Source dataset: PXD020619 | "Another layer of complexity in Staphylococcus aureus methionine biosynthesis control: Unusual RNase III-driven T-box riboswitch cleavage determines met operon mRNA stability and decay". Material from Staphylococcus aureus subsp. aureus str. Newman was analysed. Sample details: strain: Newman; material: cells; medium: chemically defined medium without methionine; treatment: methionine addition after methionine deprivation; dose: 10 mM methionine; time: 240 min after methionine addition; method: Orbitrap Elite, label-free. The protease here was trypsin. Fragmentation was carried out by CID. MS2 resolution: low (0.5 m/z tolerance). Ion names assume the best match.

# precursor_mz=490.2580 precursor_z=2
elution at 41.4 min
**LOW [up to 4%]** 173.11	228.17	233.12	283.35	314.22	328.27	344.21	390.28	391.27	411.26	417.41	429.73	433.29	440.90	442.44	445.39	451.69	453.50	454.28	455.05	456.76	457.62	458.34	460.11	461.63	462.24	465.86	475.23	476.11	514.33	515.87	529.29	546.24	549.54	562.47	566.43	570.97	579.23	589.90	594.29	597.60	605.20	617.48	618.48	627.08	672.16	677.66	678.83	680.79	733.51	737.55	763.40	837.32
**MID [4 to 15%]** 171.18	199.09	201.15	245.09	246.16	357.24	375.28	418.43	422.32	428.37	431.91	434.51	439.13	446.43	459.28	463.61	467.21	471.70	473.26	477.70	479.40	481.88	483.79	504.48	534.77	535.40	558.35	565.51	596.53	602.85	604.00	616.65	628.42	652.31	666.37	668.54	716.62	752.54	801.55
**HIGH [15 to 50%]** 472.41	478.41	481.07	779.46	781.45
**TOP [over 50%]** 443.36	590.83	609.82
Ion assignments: 481.07 [p-H2O^2+]; 781.45 [y6]; 652.31 [y5]; 418.43 [y3]; 199.09 [b2]; 171.18 [a2]; 328.27 [b3]; 233.12 [y2]
Rank 1: VVESFK[Carbamidomethyl]DV [very weak, 35%]; alternatively VVESFKD[Carbamidomethyl]V [very weak, 5%]
These differ only in where the modification sits.
Observed mass: 978.501 Da